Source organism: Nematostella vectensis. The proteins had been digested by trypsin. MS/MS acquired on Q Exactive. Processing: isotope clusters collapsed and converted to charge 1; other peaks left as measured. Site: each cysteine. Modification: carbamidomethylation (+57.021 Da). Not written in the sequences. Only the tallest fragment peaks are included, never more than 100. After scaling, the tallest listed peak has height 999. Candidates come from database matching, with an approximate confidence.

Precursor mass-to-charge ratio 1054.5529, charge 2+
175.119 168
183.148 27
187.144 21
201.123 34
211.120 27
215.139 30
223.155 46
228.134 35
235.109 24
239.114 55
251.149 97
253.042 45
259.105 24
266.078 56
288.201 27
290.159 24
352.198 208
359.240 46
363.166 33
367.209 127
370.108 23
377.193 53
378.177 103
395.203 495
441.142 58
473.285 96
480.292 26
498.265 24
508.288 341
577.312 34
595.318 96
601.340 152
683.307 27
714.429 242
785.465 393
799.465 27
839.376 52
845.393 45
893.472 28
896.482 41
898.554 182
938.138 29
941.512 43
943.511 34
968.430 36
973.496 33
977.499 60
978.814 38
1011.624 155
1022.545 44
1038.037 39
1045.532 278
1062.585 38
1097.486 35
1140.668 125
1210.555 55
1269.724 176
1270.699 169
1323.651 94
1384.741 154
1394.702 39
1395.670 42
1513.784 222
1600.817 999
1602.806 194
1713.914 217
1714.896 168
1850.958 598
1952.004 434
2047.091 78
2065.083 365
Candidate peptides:
1) (carb)-LTHLSEDEELLALQNALR (75%)
Fragment annotation:
m/z 175.12: y1
m/z 201.12: int. LS
m/z 211.12: int. TH-CO
m/z 223.16: int. HL-CO
m/z 239.11: int. TH
m/z 251.15: int. HL
m/z 288.20: y2
m/z 352.20: int. THL
m/z 359.24: y3
m/z 367.21: a3
m/z 377.19: b3-H2O
m/z 395.20: b3
m/z 473.29: y4
m/z 480.29: a4
m/z 508.29: b4
m/z 577.31: b5-H2O
m/z 595.32: b5
m/z 601.34: y5
m/z 714.43: y6
m/z 785.47: y7
m/z 839.38: b7
m/z 898.55: y8
m/z 968.43: b8
m/z 1011.62: y9
m/z 1045.53: parent-H2O++
m/z 1097.49: b9
m/z 1140.67: y10
m/z 1210.56: b10
m/z 1269.72: y11
m/z 1323.65: b11
m/z 1384.74: y12
m/z 1513.78: y13
m/z 1600.82: y14
m/z 1713.91: y15
m/z 1850.96: y16
m/z 1952.00: y17